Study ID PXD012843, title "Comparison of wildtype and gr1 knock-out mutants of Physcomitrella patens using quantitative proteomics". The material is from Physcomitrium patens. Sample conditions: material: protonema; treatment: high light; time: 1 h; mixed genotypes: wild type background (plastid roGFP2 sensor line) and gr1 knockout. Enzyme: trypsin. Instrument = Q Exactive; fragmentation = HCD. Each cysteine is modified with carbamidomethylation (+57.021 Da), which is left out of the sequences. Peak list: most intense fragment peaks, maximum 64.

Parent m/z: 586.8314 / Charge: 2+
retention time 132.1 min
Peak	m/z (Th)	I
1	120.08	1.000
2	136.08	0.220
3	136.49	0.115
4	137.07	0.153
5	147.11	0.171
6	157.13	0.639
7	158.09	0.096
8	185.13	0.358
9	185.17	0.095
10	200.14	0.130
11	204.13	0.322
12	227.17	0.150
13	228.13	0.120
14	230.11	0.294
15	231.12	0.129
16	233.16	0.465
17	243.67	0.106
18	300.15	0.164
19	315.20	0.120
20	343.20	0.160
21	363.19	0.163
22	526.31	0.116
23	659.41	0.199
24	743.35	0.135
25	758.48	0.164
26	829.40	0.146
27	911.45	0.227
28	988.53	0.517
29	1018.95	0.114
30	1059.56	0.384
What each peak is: y1 = 147.11 | y2 = 204.13 | y6 = 659.41 | y7 = 758.48 | y9 = 988.53 | y10 = 1059.56 | b2 = 185.13 | b3 = 300.15 | b7 = 743.35 | a2 = 157.13 | int. LI = 227.17 | int. TQ = 230.11 | int. TQL = 343.20
Shortlist:
#1 IADDVTQLIGK - very strong
Modifications: none; Calculated mass: 1171.6449 Da; Mass error: +2.9 ppm; Bonds covered: 8 of 10; Measured neutral mass: 1171.648 Da; Order not fixed by the main ion series: T6-Q7